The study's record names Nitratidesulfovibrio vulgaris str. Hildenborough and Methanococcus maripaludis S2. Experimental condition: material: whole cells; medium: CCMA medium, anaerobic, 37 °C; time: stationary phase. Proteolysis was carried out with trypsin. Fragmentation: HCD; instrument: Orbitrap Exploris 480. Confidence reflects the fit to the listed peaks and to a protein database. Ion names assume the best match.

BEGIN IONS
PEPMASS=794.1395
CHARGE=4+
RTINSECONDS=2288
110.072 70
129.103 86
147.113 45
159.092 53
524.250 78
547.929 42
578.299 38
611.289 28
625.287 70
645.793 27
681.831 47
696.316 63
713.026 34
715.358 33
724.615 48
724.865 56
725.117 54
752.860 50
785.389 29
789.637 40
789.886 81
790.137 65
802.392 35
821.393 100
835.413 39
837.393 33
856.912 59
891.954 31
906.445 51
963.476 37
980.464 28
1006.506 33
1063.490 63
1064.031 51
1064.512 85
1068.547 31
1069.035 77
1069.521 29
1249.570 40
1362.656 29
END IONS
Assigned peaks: y1 (147.113), y5 (578.299), y6 (715.358), y7 (802.392), y10++ (524.250), y13++ (645.793), y14++ (696.316), y15++ (752.860), y16++ (821.393), y16+++ (547.929), y17++ (856.912), y18++ (906.445), y27++++ (724.615), b7 (837.393), b9 (1063.490), b10 (1249.570), b10++ (625.287), b11 (1362.656), b11++ (681.831), b14++ (835.413), b15++ (891.954), b18++ (1006.506), b19++ (1064.031), y1-H2O (129.103), precursor-H2O++++ (789.637), precursor-NH3++++ (789.886), imm H (110.072), imm W (159.092), y27++++ isotope (724.865), y27++++ 2nd isotope (725.117), precursor-NH3++++ isotope (790.137)
First choice: YDGRPFTPEWIVAHLTAGDSGTSHMQTAK
Match probability: 99%
Competing matches: none
PTMs: none
Chemical formula: C140H209N39O44S
Mass error: +8.0 ppm
Explained intensity: 81%
Cleavages seen: 16 of 28
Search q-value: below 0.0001
Precursor neutral mass: 3172.529 Da
Residues the ladder does not order: Y1-D2, G3-T7, P8-E9, A17-G18, S20-T22, M25-A28